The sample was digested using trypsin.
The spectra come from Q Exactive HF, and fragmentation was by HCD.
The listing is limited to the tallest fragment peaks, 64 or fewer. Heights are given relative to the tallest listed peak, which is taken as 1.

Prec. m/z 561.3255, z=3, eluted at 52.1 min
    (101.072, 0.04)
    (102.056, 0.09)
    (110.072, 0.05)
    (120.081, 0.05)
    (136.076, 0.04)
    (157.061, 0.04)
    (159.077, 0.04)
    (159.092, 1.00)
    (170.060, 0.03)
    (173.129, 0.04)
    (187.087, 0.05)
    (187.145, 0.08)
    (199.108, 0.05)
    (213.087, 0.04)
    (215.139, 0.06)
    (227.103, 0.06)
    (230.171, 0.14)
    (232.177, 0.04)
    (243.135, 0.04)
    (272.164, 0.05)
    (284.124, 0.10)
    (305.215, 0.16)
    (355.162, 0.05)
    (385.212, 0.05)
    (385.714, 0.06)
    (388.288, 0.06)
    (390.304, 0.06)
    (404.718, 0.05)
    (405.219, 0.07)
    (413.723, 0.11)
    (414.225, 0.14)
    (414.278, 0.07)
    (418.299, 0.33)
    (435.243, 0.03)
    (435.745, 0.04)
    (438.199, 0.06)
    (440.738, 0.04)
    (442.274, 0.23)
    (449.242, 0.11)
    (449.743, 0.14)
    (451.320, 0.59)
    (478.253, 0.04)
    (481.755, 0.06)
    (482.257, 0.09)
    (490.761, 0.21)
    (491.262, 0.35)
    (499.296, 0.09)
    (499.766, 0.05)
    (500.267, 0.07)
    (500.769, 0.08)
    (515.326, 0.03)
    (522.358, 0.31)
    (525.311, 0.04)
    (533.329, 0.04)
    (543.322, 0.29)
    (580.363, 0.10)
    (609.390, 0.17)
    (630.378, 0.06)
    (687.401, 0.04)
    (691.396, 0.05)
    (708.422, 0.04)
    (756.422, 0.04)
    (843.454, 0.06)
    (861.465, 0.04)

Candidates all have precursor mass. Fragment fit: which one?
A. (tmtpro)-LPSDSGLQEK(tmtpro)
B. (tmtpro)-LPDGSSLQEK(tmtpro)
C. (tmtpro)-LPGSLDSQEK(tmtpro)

The answer is (tmtpro)-LPDGSSLQEK(tmtpro), option B. For the b and y ions, the match counts are 5 for A, 7 for B and 4 for C.

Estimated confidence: 0.99
Ions assigned: y_1 451.320; y_2 580.363; y_3 708.422; b_1 418.299; b_3 630.378; b_4 687.401; b_6 861.465; y_3-NH3 691.396; b_5-H2O 756.422; b_6-H2O 843.454; a_1 390.304; Imm-Q 101.072; Imm-E 102.056; cleaved tag 305.215